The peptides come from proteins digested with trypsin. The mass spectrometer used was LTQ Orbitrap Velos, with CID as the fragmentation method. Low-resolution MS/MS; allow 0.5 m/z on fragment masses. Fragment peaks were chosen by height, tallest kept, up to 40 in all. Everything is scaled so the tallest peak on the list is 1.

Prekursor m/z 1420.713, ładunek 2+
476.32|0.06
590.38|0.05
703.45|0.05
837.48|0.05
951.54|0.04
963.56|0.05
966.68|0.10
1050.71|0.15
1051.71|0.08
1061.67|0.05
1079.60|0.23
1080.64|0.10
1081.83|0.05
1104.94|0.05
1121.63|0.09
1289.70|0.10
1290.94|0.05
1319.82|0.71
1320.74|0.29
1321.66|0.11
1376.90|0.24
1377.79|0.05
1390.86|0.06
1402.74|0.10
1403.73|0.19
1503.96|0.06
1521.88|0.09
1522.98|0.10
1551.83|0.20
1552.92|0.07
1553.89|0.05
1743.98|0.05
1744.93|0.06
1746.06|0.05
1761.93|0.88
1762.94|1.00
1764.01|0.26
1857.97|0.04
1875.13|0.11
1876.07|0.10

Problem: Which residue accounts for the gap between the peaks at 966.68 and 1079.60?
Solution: Between the peaks lies a gap of 112.92, matching leucine or isoleucine (L/I), for which the residue mass is 113.08.

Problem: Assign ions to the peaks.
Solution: 476.32 is y4 | 590.38 is y5 | 703.45 is y6 | 837.48 is b7 | 963.56 is y8 | 966.68 is b8 | 1050.71 is y9 | 1051.71 is y9 isotope | 1061.67 is b9-H2O | 1079.60 is b9 | 1080.64 is b9 isotope | 1104.94 is y20++ | 1121.63 is y10 | 1289.70 is b11 | 1319.82 is y12 | 1320.74 is y12 isotope | 1402.74 is b12-H2O or y13-H2O | 1403.73 is y13-NH3 or b12-NH3 | 1503.96 is b13-H2O | 1521.88 is b13 | 1522.98 is b13 isotope | 1551.83 is y14 | 1552.92 is y14 isotope | 1743.98 is y16-H2O | 1744.93 is y16-NH3 | 1746.06 is y16-NH3 isotope | 1761.93 is y16 | 1762.94 is y16 isotope | 1857.97 is y17-NH3 | 1875.13 is y17 | 1876.07 is y17 isotope

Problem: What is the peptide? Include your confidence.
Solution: IQEVYFGELPLMTPTASFIINGDER
ID confidence: 99%
Other possibilities: none found